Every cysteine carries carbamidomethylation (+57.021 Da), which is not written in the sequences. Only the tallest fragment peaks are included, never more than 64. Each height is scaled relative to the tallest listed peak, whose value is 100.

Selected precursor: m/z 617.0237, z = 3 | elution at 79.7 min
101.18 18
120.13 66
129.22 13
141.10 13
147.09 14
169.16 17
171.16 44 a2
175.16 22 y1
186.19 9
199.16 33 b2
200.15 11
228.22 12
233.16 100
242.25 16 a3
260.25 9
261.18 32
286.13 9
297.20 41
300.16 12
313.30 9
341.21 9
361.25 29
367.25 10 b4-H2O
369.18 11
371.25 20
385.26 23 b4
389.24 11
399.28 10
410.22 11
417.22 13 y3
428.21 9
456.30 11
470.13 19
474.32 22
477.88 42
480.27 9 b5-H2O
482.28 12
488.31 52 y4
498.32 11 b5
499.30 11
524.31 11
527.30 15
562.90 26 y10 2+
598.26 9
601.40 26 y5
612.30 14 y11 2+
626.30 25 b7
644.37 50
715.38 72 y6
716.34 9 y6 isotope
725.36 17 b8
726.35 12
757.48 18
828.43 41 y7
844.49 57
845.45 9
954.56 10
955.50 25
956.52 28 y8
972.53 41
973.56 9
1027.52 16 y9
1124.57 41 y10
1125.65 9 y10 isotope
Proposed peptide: VVADIAGVPAQINIAE(me)VR (90%)
Modifications: methylation on E16
Calculated mass: 1848.0469 Da

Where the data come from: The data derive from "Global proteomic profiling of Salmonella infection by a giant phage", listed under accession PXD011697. The sample was taken from Salmonella phage SPN3US. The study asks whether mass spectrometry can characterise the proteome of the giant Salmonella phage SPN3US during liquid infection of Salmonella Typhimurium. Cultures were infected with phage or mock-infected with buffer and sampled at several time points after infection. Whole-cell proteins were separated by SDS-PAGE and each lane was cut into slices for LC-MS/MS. Sample conditions: material: cells; medium: M9CA medium with glucose. The protease used was trypsin. Measured on Orbitrap Fusion Lumos. MS2 resolution: low (0.5 m/z tolerance).